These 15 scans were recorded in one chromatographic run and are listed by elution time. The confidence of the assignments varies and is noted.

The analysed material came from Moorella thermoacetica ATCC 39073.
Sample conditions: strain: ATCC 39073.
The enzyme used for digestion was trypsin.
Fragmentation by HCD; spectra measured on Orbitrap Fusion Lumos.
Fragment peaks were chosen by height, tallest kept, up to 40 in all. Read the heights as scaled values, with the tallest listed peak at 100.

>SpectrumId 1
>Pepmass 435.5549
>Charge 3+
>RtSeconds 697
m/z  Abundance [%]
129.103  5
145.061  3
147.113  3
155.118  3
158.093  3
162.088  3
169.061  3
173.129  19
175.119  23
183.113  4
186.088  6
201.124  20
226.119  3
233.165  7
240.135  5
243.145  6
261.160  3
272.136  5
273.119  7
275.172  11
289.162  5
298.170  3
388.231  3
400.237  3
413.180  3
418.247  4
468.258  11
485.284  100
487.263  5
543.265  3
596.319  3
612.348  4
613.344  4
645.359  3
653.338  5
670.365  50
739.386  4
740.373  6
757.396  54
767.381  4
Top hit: KGQGFYHPTNR
Confidence: strong, 90%
Ions assigned: {"y1": 175.119, "y4": 487.263, "y2": 289.162, "y2-NH3": 272.136, "y1-NH3": 158.093}
Likely co-fragmented peptide: LSGQPVNR [z=2] - b2 201.124, y3 388.231, y4 485.284, y5 613.344, y6 670.365, y7 757.396

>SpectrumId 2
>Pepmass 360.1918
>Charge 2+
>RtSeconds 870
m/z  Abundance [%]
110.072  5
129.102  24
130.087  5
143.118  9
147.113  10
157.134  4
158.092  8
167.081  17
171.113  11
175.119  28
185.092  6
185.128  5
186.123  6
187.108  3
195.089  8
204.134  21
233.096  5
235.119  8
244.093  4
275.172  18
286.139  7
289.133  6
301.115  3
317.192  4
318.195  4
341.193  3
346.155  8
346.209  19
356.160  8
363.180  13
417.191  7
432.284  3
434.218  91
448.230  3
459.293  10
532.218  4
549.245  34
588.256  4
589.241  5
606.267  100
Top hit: EMLAAGK
Confidence: very strong, 99%
Ions assigned: {"y1-H2O": 129.102, "y2": 204.134, "y4": 346.209, "y3": 275.172, "y5": 459.293, "y1": 147.113, "b3-H2O": 356.160, "y2-H2O": 186.123, "a2": 233.096, "y1-NH3": 130.087, "y2-NH3": 187.108}
Likely co-fragmented peptide: LGDAGMR [z=2] - b2 171.113, y1 175.119, b3 286.139, y3 363.180, y4 434.218, y5 549.245, y6 606.267

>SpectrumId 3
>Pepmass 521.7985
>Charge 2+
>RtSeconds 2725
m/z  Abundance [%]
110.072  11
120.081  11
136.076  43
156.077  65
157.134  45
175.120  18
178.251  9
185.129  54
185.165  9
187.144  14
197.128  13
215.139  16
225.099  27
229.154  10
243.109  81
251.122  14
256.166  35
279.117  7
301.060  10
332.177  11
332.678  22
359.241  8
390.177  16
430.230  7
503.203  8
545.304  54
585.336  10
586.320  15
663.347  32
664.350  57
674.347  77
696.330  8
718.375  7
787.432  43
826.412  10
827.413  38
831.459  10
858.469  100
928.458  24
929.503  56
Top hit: IAALEGELAR
Confidence: very strong, 99%
Ions assigned: {"y8": 858.469, "y6": 674.347, "y9": 929.503, "y5": 545.304, "b2": 185.129, "a2": 157.134, "y7": 787.432, "b3": 256.166, "y1": 175.120, "y3": 359.241}

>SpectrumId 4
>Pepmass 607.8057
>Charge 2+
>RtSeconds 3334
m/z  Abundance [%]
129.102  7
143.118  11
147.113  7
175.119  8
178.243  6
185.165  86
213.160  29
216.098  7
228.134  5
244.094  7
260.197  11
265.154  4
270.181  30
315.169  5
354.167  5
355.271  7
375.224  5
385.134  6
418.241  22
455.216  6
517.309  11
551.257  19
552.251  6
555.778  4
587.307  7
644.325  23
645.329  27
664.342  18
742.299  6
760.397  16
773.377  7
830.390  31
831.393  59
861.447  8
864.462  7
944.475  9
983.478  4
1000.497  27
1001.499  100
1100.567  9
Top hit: [Gln->pyro-Glu]-QELTDQVGSVR
Confidence: strong, 90%
Ions assigned: {"y4": 418.241, "y7": 760.397, "y5": 517.309, "y1": 175.119, "y8": 861.447, "b4": 455.216, "b3": 354.167}
Likely co-fragmented peptide: LVGLGEGPDDLK [z=2] - y1 147.113, b2 213.160, y2 260.197, b3 270.181, y3 375.224, y5 587.307, y6 644.325, y8 830.390, y10 1000.497

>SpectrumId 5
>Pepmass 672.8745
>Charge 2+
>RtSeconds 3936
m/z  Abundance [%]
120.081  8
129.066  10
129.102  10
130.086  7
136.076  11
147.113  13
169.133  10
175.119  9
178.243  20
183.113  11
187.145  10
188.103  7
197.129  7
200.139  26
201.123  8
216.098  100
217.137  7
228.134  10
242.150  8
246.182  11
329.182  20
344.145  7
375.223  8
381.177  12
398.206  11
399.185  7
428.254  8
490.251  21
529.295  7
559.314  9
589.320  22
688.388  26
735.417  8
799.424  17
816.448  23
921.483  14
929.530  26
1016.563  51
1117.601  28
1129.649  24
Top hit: TNLSLQVVDEVK
Confidence: very strong, 99%
Ions assigned: {"b2": 216.098, "y9": 1016.563, "y8": 929.530, "int. NL-CO": 200.139, "y6": 688.388, "y10": 1129.649, "y7": 816.448, "y5": 589.320, "y4": 490.251, "b3": 329.182, "y7-NH3": 799.424, "y1": 147.113, "y2": 246.182, "int. LS-H2O": 183.113, "b4-H2O": 398.206, "int. NL": 228.134, "y1-H2O": 129.102, "int. LQ": 242.150, "int. NLSL": 428.254, "y3": 375.223, "int. LS": 201.123, "b5": 529.295, "y1-NH3": 130.086, "int. VDE": 344.145, "a2": 188.103, "b4-NH3": 399.185}

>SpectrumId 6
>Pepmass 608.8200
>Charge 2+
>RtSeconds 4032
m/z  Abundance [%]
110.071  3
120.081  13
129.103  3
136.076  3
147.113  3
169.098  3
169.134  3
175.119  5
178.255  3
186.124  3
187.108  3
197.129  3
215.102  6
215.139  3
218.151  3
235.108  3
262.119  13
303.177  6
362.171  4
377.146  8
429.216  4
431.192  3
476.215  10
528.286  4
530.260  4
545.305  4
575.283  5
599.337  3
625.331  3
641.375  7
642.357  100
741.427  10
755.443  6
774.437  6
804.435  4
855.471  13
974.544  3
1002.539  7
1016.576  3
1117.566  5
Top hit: VDFNVPLEAGR
Confidence: very strong, 99%
Ions assigned: {"y6": 642.357, "int. FN": 262.119, "y8": 855.471, "imm. F": 120.081, "b4": 476.215, "y7": 741.427, "int. DFN": 377.146, "y9": 1002.539, "y3": 303.177, "b2": 215.102, "y10": 1117.566, "y1": 175.119, "b5": 575.283, "y5": 545.305, "b3": 362.171, "int. VP-CO": 169.134, "a2": 187.108, "y6-NH3": 625.331, "int. VP": 197.129}

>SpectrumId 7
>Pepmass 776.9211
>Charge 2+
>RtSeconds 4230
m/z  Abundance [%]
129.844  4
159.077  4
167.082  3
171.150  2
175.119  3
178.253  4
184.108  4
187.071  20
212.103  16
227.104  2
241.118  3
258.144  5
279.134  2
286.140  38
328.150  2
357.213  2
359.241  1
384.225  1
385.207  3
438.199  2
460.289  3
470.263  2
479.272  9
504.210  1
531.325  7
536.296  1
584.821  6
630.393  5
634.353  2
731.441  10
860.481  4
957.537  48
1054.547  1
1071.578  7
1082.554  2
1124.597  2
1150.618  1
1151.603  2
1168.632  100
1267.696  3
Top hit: GEVVPNPETVATAIR
Confidence: very strong, 99%
Ions assigned: {"y11": 1168.632, "y9": 957.537, "b3": 286.140, "b2": 187.071, "int. PN": 212.103, "y7": 731.441, "y9²⁺": 479.272, "y10": 1071.578, "y5": 531.325, "y11²⁺": 584.821, "a3": 258.144, "y6": 630.393, "int. PN-CO": 184.108, "a2": 159.077, "y8": 860.481, "y1": 175.119, "b4": 385.207, "y4": 460.289, "y12": 1267.696, "a4": 357.213, "y12²⁺": 634.353, "int. PE": 227.104, "y9-H2O²⁺": 470.263, "y11-NH3": 1151.603, "int. PET": 328.150, "int. PNPE": 438.199, "y10²⁺": 536.296, "y11-H2O": 1150.618, "y3": 359.241, "y10-NH3": 1054.547}

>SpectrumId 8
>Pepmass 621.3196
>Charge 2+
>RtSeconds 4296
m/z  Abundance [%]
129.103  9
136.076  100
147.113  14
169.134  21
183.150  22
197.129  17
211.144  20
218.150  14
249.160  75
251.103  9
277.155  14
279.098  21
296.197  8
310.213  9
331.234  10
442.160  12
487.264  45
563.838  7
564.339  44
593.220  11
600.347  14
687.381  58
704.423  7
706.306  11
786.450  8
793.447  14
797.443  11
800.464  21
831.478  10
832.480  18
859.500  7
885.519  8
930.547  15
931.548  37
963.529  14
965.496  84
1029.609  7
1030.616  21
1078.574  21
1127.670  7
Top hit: YLGDYQEILK
Confidence: strong, 90%
Ions assigned: {"imm. Y": 136.076, "y8": 965.496, "a2": 249.160, "y9": 1078.574, "y6": 793.447, "y1": 147.113, "b2": 277.155, "y1-H2O": 129.103}
Likely co-fragmented peptide: LPVVQQMILAK [z=2] - b2 211.144, y2 218.150, b3 310.213, y3 331.234, y7 831.478, y8 930.547, y9 1029.609

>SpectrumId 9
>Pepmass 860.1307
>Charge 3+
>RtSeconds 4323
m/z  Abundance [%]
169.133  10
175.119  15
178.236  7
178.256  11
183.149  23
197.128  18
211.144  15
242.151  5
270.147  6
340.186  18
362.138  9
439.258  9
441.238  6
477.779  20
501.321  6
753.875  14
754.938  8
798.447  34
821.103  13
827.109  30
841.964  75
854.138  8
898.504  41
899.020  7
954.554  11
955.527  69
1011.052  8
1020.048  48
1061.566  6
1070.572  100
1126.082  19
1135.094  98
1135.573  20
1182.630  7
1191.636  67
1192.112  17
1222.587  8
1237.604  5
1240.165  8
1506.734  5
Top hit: VPLETENLSSGLVVADRPAEVQVR
Confidence: very strong, 99%
Ions assigned: {"y20²⁺": 1070.572, "y21²⁺": 1135.094, "y16²⁺": 841.964, "y18²⁺": 955.527, "y22²⁺": 1191.636, "y19²⁺": 1020.048, "y17²⁺": 898.504, "y7": 798.447, "y23³⁺": 827.109, "int. PL-CO": 183.149, "y8²⁺": 477.779, "y21-H2O²⁺": 1126.082, "b2": 197.128, "int. PLE": 340.186, "y1": 175.119, "int. PL": 211.144, "y8": 954.554, "a2": 169.133, "b4": 439.258, "y23²⁺": 1240.165, "y14²⁺": 754.938, "precursor-H2O³⁺": 854.138, "y19-H2O²⁺": 1011.052, "y22-H2O²⁺": 1182.630, "y20-H2O²⁺": 1061.566, "int. PLET": 441.238}

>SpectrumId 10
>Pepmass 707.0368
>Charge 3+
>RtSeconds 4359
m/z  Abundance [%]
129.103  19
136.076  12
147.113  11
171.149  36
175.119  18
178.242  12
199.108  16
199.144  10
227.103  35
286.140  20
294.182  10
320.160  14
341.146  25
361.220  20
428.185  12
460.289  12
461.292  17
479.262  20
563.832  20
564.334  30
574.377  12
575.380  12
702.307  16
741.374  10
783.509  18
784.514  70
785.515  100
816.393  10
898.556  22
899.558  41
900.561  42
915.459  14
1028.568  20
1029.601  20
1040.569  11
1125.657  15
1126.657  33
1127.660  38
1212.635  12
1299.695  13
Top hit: VVGYVFQNPDHQIFAGTVK
Confidence: weak, 60%
Alternative assignments: something unlisted (weak, 40%)
Ions assigned: {"a2": 171.149, "y1-H2O": 129.103, "y11": 1212.635, "imm. Y": 136.076, "y1": 147.113, "b2": 199.144}

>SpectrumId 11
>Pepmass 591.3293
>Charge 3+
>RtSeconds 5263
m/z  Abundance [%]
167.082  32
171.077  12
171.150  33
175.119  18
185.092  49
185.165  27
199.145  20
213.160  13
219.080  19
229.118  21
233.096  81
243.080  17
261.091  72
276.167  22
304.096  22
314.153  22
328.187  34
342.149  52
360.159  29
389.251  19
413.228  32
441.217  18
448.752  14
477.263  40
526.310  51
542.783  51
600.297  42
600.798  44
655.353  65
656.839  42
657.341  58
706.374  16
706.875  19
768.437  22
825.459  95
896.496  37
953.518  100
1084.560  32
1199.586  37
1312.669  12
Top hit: IIITNTVTAADIEELR
Confidence: weak, 50%
Alternative assignments: FKAIDSLITNFHLPR (very weak, 10%); something unlisted (weak, 40%)
Ions assigned (first sequence): {"y12-H2O²⁺": 657.341, "y11-NH3²⁺": 600.798, "y1": 175.119}
Likely co-fragmented peptide: EMVVLDMGAGIEHLTR [z=3] - b2 261.091, y2 276.167, b3 360.159, y3 389.251, y4 526.310, y5 655.353, y6 768.437, y7 825.459, y8 896.496, y9 953.518, y10 1084.560, y11 1199.586, y12 1312.669

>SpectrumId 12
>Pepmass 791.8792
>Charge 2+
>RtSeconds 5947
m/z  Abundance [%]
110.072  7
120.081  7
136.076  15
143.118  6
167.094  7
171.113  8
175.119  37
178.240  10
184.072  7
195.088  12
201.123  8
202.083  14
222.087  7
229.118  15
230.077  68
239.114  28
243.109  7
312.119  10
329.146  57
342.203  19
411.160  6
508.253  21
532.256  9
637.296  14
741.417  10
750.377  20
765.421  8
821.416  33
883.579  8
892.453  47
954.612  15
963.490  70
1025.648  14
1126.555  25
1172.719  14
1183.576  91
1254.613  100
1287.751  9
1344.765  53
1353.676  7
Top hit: NDVAGYAAALEAFDR
Confidence: very strong, 99%
Ions assigned: {"y12": 1254.613, "y11": 1183.576, "y9": 963.490, "b2": 230.077, "b3": 329.146, "y8": 892.453, "y1": 175.119, "y7": 821.416, "y10": 1126.555, "y4": 508.253, "y6": 750.377, "imm. Y": 136.076, "y5": 637.296, "a2": 202.083, "b3-NH3": 312.119, "int. VA": 171.113, "y13": 1353.676, "imm. F": 120.081, "int. VA-CO": 143.118}

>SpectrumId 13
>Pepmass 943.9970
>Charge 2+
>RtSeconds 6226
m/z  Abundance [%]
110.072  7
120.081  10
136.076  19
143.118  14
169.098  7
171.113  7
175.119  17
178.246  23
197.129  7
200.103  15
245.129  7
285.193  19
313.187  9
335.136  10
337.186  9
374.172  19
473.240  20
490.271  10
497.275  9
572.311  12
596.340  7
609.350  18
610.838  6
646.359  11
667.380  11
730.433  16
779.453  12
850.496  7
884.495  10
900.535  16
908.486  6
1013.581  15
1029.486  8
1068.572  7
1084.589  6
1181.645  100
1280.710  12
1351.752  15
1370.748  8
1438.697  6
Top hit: TPGNFNNEIGLPMTLLR
Confidence: strong, 90%
Ions assigned: {"y1": 175.119, "y8": 900.535, "y6": 730.433, "imm. F": 120.081, "y12": 1370.748, "a2": 171.113}
Likely co-fragmented peptide: AAGIPFEVVPGVTAAVAVPAYAGIPVTHR [z=3] - b3 200.103, b4 313.187, y5 609.350, y7 779.453, y10 1084.589, y11 1181.645, y12 1280.710, y13 1351.752

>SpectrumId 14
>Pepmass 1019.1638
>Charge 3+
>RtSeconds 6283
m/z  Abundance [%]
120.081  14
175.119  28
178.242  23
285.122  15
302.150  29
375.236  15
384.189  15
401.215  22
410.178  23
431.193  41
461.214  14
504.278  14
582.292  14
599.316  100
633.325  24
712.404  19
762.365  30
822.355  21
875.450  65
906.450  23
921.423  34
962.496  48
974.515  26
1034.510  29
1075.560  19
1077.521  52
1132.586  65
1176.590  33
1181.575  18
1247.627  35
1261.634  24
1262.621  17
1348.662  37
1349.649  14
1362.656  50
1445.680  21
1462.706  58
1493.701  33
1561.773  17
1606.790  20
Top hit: GTHNPWEVLFGGAQVNSEGTVLEEESLR
Confidence: very strong, 99%
Ions assigned: {"y10": 1132.586, "y7": 875.450, "y13": 1462.706, "y12": 1348.662, "b8": 921.423, "y6": 762.365, "b9": 1034.510, "y1": 175.119, "y8": 974.515, "y11": 1261.634, "y5": 633.325, "b4": 410.178, "y13-NH3": 1445.680, "b7": 822.355, "y9": 1075.560, "b10": 1181.575, "y14": 1561.773, "y3": 375.236, "imm. F": 120.081, "b8²⁺": 461.214, "b10-H2O²⁺": 582.292, "y4": 504.278}
Likely co-fragmented peptide: VWELM[Oxidation]DAVDSYIPTPER [z=2] - y3 401.215, y5 599.316, y6 712.404, y8 962.496, y9 1077.521, y10 1176.590, y11 1247.627, y12 1362.656

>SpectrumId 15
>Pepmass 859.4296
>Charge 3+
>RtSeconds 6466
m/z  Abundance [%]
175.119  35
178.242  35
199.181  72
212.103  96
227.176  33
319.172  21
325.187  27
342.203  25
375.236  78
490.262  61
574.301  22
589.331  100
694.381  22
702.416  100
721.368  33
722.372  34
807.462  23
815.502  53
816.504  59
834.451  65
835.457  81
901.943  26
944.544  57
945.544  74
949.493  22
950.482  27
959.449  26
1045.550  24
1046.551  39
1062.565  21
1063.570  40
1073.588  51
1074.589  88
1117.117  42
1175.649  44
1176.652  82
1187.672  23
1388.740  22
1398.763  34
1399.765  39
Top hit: AVLDFLDYYSEALRPFLEDSGR
Confidence: weak, 60%
Alternative assignments: something unlisted (weak, 40%)
Ions assigned: {"y1": 175.119, "y16²⁺": 959.449, "y15²⁺": 901.943, "y3": 319.172}
Likely co-fragmented peptide: LLDPPLHEFLPNIEELLVDVTR [z=3] - b2 227.176, b3 342.203, y3 375.236, y4 490.262, y5 589.331, y6 702.416, y7 815.502, y8 944.544, b9 1062.565, y9 1073.588, b10 1175.649